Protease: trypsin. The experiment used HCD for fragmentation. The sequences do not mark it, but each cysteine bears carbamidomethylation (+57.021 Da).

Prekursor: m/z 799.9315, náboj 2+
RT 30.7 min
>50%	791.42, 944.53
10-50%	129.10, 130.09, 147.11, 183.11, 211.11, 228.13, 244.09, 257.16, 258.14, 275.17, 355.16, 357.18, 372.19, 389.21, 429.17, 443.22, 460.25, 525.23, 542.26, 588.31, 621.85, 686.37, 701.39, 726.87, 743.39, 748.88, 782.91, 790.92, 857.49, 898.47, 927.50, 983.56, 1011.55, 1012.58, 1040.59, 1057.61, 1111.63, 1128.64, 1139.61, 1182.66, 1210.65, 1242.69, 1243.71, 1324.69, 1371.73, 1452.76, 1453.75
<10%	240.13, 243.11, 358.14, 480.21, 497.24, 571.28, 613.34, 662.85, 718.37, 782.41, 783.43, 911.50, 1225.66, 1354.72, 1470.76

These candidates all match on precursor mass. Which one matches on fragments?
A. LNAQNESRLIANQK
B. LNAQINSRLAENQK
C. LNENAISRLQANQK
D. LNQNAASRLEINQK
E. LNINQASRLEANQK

Answer: C
b and y ions matched to peaks: 14 for A, 12 for B, 26 for C, 12 for D and 14 for E.

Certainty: 99%
Marked peaks: {"129.10": "y1-H2O", "130.09": "y1-NH3", "147.11": "y1", "211.11": "b2-NH3", "228.13": "b2", "243.11": "int NQ", "244.09": "int NE", "257.16": "y2-H2O", "258.14": "y2-NH3", "275.17": "y2", "357.18": "b3", "358.14": "int NEN", "372.19": "y3-NH3", "389.21": "y3", "429.17": "int NENA", "443.22": "y4-NH3", "460.25": "y4", "525.23": "b5-NH3", "542.26": "b5", "571.28": "y5-NH3", "588.31": "y5", "613.34": "y11-NH3++", "621.85": "y11++", "662.85": "b12++", "686.37": "y12++", "701.39": "y6", "718.37": "b13-NH3++", "726.87": "b13++", "743.39": "y13++", "790.92": "precursor-H2O++", "791.42": "precursor-NH3++", "857.49": "y7", "898.47": "b8", "927.50": "y8-NH3", "944.53": "y8", "983.56": "a9", "1011.55": "b9", "1040.59": "y9-NH3", "1057.61": "y9", "1111.63": "y10-NH3", "1128.64": "y10", "1139.61": "b10", "1182.66": "a11", "1210.65": "b11", "1225.66": "y11-NH3", "1242.69": "y11", "1324.69": "b12", "1371.73": "y12", "1452.76": "b13"}